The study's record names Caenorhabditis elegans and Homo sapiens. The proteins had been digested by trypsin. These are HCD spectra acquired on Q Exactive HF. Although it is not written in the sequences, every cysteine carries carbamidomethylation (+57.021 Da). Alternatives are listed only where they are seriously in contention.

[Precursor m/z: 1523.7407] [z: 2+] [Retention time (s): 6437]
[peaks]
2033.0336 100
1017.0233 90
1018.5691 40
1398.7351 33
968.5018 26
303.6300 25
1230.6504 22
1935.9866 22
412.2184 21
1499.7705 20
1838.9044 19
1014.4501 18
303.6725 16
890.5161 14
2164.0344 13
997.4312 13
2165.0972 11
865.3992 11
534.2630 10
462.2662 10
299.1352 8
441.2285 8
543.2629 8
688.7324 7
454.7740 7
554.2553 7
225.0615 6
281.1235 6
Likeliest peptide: ENLDPSNLMPPPNQTPAPDQPFALSTVR
Certainty: 90%
PTMs: none
Chemical formula: C133H208N36O44S
Monoisotopic mass: 3045.4866 Da
Share of listed intensity explained: 82%
Bonds covered: 9 of 27
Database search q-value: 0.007
From protein: Holocytochrome c-type synthase (HCCS, P53701)
Residues: 77-104
Species: Homo sapiens
Fragment ions:
- internal PSN-H2O, 281.1235
- internal PSN, 299.1352
- internal PSNL, 412.2184
- y4+, 462.2662
- internal PPPNQ, 534.2630
- b8-H2O+, 865.3992
- y8+, 890.5161
- y18++, 968.5018
- b9-NH3+, 997.4312
- b9+, 1014.4501
- y19++, 1017.0233
- y9+, 1018.5691
- y11+, 1230.6504
- y13+, 1398.7351
- y14+, 1499.7705
- y17+, 1838.9044
- y18+, 1935.9866
- y19+, 2033.0336